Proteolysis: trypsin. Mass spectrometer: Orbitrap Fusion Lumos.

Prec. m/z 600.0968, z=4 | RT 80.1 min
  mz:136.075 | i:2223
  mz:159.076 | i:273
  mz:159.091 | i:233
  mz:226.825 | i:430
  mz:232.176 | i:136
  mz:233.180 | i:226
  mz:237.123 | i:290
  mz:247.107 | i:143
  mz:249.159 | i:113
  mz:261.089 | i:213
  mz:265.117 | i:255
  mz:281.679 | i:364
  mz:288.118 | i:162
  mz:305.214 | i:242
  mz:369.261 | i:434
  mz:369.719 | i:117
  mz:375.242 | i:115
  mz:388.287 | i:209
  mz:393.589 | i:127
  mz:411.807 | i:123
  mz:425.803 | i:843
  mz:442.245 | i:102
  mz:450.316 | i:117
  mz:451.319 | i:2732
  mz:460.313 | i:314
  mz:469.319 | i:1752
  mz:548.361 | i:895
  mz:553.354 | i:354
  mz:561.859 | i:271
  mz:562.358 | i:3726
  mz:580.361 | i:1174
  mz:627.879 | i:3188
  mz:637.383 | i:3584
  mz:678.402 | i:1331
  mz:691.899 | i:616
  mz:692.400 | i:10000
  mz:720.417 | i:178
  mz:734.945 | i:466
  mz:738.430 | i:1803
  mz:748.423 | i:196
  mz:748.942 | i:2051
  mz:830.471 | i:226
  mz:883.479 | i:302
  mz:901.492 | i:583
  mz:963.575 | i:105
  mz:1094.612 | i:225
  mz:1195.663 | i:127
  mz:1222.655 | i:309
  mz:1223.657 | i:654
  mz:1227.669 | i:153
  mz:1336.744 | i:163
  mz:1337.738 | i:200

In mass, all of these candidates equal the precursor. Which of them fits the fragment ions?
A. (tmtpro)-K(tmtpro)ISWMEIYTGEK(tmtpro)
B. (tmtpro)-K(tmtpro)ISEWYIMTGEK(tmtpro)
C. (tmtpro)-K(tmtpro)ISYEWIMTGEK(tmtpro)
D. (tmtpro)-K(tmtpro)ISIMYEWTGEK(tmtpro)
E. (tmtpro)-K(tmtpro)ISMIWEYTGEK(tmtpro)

Candidate A, (tmtpro)-K(tmtpro)ISWMEIYTGEK(tmtpro).

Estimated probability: 0.99
Interpreted peaks:
136.08 imm(Y)
159.08 internal TG
159.09 imm(W)
237.12 internal YT-CO
247.11 internal YT-H2O
261.09 internal ME
265.12 internal YT
281.68 y2-H2O^2
288.12 internal TGE
305.21 cleaved tag
369.26 b1^2
369.72 y4^2
425.80 b2^2
442.25 y5-H2O^2
451.32 y1
460.31 b3-H2O^2
469.32 b3^2
553.35 b4-H2O^2
562.36 b4^2
580.36 y2
627.88 b5^2
637.38 y3
692.40 b6^2
720.42 y4-H2O
738.43 y4
748.94 b7^2
830.47 b8^2
883.48 y5-H2O
901.49 y5